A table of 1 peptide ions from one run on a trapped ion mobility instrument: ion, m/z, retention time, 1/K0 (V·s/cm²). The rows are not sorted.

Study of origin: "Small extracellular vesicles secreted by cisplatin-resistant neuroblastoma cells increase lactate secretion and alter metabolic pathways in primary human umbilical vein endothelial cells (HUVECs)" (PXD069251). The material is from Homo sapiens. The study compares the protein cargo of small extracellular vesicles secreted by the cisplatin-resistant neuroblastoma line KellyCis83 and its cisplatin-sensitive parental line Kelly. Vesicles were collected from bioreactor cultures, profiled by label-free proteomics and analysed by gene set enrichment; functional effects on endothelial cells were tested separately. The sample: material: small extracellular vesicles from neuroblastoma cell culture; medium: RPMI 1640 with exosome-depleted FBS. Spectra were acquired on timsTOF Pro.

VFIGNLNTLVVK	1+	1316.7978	41.8	1.131